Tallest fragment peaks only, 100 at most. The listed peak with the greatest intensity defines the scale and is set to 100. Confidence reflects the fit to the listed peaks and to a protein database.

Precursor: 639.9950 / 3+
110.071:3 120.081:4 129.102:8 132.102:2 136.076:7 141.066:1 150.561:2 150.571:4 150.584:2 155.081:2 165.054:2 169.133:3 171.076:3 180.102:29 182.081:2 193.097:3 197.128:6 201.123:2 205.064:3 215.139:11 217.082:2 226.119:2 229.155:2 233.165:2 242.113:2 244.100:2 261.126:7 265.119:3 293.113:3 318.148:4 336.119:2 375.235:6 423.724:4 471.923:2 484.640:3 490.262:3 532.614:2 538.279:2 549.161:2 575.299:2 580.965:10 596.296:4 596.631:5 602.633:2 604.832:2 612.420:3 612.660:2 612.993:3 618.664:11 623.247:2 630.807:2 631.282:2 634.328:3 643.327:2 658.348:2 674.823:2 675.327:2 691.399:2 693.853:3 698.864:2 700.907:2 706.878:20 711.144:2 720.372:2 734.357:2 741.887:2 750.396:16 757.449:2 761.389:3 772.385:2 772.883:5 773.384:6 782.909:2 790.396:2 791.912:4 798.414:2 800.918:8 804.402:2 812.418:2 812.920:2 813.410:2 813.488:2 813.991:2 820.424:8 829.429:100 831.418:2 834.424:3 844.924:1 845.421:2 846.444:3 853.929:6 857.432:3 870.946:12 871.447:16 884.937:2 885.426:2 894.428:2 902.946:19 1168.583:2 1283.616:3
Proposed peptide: IM(ox)GTSPLQIDRAEDRSI
Confidence: very high, 99%
Calculated monoisotopic mass: 1916.9626 Da; Precursor mass error: +0.3 ppm; Intensity explained: 53%; Bonds covered: 10 of 16; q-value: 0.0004; Observed mass: 1916.963 Da
Peaks accounted for: [(132.102, "y1"), (197.128, "b2-CH4SO"), (201.123, "y2-H2O"), (205.064, "M(ox)G internal"), (261.126, "b2"), (318.148, "b3"), (375.235, "y3"), (423.724, "y7²⁺"), (490.262, "y4"), (618.664, "parent-CH4SO³⁺"), (658.348, "y11²⁺"), (706.878, "y12²⁺"), (741.887, "y13-NH3²⁺"), (750.396, "y13²⁺"), (791.912, "y14-H2O²⁺"), (800.918, "y14²⁺"), (820.424, "y15-H2O²⁺"), (829.429, "y15²⁺"), (846.444, "y7"), (870.946, "y16-CH4SO²⁺"), (871.447, "y16-CH4SO²⁺ 13C"), (884.937, "b16-H2O²⁺"), (885.426, "b16-NH3²⁺"), (894.428, "y16-NH3²⁺"), (902.946, "y16²⁺")]

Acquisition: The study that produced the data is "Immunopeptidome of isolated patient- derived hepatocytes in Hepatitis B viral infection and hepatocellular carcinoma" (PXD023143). The origin of the sample is Homo sapiens. Conditions of this sample: extract: HLA-I bound peptides (immunoprecipitation). These peptides were analyzed without prior protease digestion. Measured on Orbitrap Fusion Lumos (HCD).